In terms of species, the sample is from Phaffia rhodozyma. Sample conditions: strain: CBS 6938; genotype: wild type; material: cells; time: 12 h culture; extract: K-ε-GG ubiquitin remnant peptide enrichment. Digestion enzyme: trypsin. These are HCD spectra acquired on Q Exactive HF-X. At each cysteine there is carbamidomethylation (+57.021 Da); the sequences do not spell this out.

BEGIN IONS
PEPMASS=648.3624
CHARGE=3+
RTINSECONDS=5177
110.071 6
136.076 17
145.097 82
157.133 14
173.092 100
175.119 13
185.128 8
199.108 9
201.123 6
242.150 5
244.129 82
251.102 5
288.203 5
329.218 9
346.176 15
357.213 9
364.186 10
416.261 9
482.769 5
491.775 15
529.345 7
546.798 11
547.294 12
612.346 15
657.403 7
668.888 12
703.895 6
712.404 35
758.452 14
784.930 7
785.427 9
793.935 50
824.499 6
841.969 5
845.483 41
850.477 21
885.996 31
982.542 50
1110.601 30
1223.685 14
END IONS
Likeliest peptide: TAALYSLLQHSTQLQIR
How sure: 99%
Theoretical neutral mass: 1942.0636 Da
Bonds covered: 15 of 16
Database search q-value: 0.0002
Protein: RNA-binding protein VTS1 (A0A0F7STQ6)
Residues: 173-189
Organism: Phaffia rhodozyma
Order not fixed by the main ion series: T1-A2
Ions assigned:
175.12 → y1
288.20 → y2
416.26 → y3
529.35 → y4
657.40 → y5
758.45 → y6
845.48 → y7
982.54 → y8
491.78 → y8(2+)
1110.60 → y9
1223.69 → y10
612.35 → y10(2+)
668.89 → y11(2+)
712.40 → y12(2+)
793.94 → y13(2+)
850.48 → y14(2+)
886.00 → y15(2+)
173.09 → b2
244.13 → b3
357.21 → b4
482.77 → y8-H2O(2+)
546.80 → y9-H2O(2+)
547.29 → y9-NH3(2+)
703.90 → y12-NH3(2+)
784.93 → y13-H2O(2+)
785.43 → y13-NH3(2+)
841.97 → y14-NH3(2+)
145.10 → a2
329.22 → a4
157.13 → AL-CO internal
185.13 → AL internal
201.12 → SL internal
242.15 → LQ internal
251.10 → YS internal
346.18 → LYS-H2O internal
364.19 → LYS internal
110.07 → imm(H)
136.08 → imm(Y)